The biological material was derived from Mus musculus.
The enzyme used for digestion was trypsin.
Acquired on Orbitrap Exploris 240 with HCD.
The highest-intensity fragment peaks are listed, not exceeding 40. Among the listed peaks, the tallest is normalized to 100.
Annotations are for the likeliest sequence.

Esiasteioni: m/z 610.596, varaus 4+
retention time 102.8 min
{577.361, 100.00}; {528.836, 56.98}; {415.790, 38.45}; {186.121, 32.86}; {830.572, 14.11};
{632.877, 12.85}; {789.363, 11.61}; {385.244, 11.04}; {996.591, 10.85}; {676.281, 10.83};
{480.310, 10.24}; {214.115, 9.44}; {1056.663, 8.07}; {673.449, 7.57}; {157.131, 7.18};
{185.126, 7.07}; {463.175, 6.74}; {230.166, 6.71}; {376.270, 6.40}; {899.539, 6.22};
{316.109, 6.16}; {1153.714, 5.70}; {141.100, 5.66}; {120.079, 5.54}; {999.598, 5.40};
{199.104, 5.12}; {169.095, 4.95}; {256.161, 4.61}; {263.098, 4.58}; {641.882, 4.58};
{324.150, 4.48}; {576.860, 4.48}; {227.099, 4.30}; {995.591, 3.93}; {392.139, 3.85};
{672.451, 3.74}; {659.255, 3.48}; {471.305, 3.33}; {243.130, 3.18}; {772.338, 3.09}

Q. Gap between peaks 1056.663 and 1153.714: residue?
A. Peak-to-peak difference 97.051; matches proline (P), residue mass 97.053.

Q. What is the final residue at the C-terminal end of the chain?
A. Lysine (K)

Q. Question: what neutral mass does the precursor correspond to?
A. (m/z − 1.00728) × 4 = 2438.355 Da.

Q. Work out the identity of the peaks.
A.
| m/z | ion |
|---|---|
| 376.27 | y1 +K[TMT6plex] |
| 830.57 | y3 +PK[TMT6plex] |
| 415.79 | y3++ |
| 480.31 | y4++ +E |
| 1056.66 | y5 +P |
| 528.84 | y5++ |
| 1153.71 | y6 +P |
| 577.36 | y6++ |
| 385.24 | y6+++ |
| 641.88 | y7++ +E |
| 214.12 | b2 +NV |
| 676.28 | b6 |
| 789.36 | b7 +I |
| 471.31 | y4-H2O++ |
| 632.88 | y7-H2O++ |
| 659.26 | b6-NH3 |
| 772.34 | b7-NH3 |
| 186.12 | a2 |
| 157.13 | int AI-CO |
| 185.13 | int AI |
| 199.10 | int EP-CO |
| 227.10 | int EP |
| 243.13 | int LE |
| 256.16 | int LAA |
| 263.10 | int FD |
| 316.11 | int DEA |
| 324.15 | int EPP |
| 392.14 | int FDE |
| 463.18 | int FDEA |
| 120.08 | F immonium |
| 230.17 | whole tag |

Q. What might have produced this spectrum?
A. NVFDEAILAALEPPEPK[TMT6plex]K[TMT6plex] [very high, 99%]

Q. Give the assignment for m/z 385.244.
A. The peak at m/z 385.244 comes from y6+++, that is, the last 6 residues (PPEPKK), charge 3+.

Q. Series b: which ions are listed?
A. b2, b6 and b7.

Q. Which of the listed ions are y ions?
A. y1, y3, y4, y5, y6 and y7.

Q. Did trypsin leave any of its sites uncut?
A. The count is 1, after K17.